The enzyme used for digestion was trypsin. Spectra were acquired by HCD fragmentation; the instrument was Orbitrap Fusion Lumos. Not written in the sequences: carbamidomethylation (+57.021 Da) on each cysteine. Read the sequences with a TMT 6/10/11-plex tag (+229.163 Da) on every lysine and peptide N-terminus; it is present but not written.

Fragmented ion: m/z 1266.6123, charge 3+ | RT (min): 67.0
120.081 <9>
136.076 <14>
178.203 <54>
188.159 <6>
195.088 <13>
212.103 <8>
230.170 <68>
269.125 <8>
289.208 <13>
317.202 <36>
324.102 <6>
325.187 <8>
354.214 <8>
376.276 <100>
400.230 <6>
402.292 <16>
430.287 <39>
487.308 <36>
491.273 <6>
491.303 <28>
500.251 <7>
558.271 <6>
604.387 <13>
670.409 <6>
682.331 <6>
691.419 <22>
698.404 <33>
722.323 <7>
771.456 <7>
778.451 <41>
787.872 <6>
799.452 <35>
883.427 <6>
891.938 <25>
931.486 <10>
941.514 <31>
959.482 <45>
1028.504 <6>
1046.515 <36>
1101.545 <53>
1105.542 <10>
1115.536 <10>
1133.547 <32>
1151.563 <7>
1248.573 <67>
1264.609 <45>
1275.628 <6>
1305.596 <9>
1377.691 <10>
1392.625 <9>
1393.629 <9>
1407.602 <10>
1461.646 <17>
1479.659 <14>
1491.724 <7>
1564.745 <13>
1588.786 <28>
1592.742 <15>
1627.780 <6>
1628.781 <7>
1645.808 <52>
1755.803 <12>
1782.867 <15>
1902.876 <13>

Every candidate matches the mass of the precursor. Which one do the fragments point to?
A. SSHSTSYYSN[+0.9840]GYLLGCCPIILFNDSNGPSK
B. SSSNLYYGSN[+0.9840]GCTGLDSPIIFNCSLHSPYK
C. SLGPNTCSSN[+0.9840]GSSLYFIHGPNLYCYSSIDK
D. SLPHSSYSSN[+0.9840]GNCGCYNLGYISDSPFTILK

Option C. b and y ions that find a matching peak: 3 for A, 4 for B, 30 for C and 3 for D.

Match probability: 0.99
Assignments:
120.08	F immonium
136.08	Y immonium
195.09	internal-HG
212.10	internal-PN
230.17	tag ion
269.13	internal-GPN
289.21	a_1
317.20	b_1
324.10	internal-YC
325.19	internal-PNL
376.28	y_1
402.29	a_2
430.29	b_2
487.31	b_3
491.30	y_2
604.39	y_3
670.41	a_5
691.42	y_4
698.40	b_5
771.46	a_6
778.45	y_5
799.45	b_6
883.43	y_13-NH3^2
891.94	y_13^2
931.49	a_7
941.51	y_6
959.48	b_7
1028.50	b_8-H2O
1046.52	b_8
1101.55	y_7
1115.54	b_9-H2O
1133.55	b_9
1248.57	b_10
1264.61	y_8
1275.63	y_20^2
1305.60	b_11
1377.69	y_9
1392.63	b_12
1393.63	b_12 13C
1461.65	b_13-H2O
1479.66	b_13
1491.72	y_10
1564.75	a_14
1588.79	y_11
1592.74	b_14
1628.78	y_12-NH3
1645.81	y_12
1755.80	b_15
1782.87	y_13
1902.88	b_16